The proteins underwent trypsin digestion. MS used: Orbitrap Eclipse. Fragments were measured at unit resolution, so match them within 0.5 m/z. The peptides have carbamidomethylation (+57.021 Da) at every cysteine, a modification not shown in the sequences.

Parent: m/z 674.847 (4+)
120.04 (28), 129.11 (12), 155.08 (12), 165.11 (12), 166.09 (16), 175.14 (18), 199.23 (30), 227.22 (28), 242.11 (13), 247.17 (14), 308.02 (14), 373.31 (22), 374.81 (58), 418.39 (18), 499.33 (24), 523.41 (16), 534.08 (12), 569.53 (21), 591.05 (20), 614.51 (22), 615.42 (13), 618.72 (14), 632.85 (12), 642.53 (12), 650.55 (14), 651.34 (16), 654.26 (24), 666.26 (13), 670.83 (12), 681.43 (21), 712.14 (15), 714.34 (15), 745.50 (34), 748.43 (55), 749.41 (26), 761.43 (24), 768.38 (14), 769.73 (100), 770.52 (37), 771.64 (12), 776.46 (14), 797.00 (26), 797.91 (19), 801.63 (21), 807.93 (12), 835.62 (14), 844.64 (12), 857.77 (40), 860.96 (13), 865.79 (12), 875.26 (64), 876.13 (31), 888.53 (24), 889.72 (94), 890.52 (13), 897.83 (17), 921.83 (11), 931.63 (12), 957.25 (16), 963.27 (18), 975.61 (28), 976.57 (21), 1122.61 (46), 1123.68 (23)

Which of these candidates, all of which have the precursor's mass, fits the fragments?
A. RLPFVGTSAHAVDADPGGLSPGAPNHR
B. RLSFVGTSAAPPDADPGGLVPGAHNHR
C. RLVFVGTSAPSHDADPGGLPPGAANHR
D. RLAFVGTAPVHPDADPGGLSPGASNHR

RLPFVGTSAHAVDADPGGLSPGAPNHR, option A.

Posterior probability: 99%
Assignments: 120.04 is immonium F, 129.11 is a1, 175.14 is y1, 242.11 is a2, 374.81 is y7²⁺, 418.39 is y8²⁺, 523.41 is y4, 534.08 is b10²⁺, 569.53 is b11²⁺, 650.55 is b20³⁺, 651.34 is y6, 712.14 is b14²⁺, 748.43 is y7, 749.41 is y7+i, 769.73 is b15²⁺, 875.26 is b18²⁺, 931.63 is b19²⁺